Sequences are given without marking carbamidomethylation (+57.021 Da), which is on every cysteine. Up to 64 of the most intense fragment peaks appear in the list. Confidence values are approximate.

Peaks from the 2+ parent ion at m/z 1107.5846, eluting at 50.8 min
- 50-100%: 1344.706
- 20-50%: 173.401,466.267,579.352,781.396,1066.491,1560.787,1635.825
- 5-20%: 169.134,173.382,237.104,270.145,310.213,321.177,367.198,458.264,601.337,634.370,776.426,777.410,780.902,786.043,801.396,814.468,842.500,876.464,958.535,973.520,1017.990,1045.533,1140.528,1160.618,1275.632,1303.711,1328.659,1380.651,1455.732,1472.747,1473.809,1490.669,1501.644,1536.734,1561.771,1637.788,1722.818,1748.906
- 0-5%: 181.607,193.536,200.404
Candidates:
1. [+27.9949]-QLPVIYQPSPDNSISLISSK | 40%
2. other | 60%
Precursor neutral mass: 2213.155 Da
Interpreted peaks: y3 = 321.177; y11 = 1160.618; y13 = 1344.706; y15 = 1635.825; y16 = 1748.906; b2 = 270.145; b3 = 367.198; b4 = 466.267; b5 = 579.352; y14-NH3 = 1455.732; int LPV = 310.213; int PVIYQ = 601.337

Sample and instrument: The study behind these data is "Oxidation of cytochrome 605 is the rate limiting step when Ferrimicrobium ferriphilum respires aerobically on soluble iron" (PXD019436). Biological source: Ferrimicrobium acidiphilum DSM 19497. The sample: run type: fraction series; strain: DSM 19497; material: cells; fraction: basic reverse phase fraction 01. The protein sample was treated with trypsin for digestion. Note that the data were acquired on Orbitrap Fusion with HCD fragmentation.